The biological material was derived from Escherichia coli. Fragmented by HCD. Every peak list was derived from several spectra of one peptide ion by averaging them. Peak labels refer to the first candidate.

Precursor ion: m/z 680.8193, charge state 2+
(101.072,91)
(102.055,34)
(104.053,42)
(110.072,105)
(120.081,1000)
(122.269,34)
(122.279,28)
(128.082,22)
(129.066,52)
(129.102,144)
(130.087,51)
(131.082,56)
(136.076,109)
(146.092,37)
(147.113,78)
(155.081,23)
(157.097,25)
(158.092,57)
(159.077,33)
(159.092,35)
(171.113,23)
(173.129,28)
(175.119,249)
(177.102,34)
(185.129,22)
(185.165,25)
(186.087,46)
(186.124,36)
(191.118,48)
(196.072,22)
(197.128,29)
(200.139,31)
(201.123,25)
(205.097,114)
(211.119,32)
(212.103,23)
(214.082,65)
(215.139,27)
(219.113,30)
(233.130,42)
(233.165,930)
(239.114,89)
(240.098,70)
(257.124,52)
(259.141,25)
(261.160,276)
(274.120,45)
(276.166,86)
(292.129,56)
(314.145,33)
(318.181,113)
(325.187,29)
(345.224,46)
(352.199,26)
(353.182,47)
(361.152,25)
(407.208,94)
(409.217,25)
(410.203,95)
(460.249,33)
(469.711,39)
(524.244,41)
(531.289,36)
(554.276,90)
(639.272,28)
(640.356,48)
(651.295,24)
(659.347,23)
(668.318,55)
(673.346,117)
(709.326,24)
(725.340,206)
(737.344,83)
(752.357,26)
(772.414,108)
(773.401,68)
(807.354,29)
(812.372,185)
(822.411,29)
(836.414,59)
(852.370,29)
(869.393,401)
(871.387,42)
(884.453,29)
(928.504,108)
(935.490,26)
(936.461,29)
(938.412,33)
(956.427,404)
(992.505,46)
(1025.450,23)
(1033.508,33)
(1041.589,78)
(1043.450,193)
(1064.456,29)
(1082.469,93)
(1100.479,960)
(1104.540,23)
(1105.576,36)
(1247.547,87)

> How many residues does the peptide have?
It contains 13 residues.

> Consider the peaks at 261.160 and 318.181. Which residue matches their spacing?
The spacing comes out at 57.021. That corresponds to glycine (G), residue mass 57.021.

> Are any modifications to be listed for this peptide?
None.

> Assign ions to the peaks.
imm M 104.05
imm F 120.08
y1-NH3 158.09
y1 175.12
internal-FG-CO 177.10
internal-FG 205.10
a2 233.17
y2-NH3 259.14
b2 261.16
internal-FGS-H2O 274.12
y2 276.17
internal-FGS 292.13
b3 318.18
y3 407.21
y9-H2O++ 469.71
y4 554.28
y5-NH3 651.30
y5 668.32
y6 725.34
y7 812.37
y8-NH3 852.37
y8 869.39
y9-H2O 938.41
y9 956.43
y10-H2O 1025.45
y10 1043.45
y11-H2O 1082.47
y11 1100.48
y12 1247.55

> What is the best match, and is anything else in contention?
LFGSSGSGNFMTR
Probability: 0.99

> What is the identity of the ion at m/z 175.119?
The ion at m/z 175.119 is y1, corresponding to the last residue (R), charge 1+.

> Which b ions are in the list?
b2 and b3.

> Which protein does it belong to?
Protein-export membrane protein SecG (secG, P0AG99), residues 42 to 54.

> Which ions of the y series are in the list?
y1, y2, y3, y4, y5, y6, y7, y8, y9, y10, y11 and y12.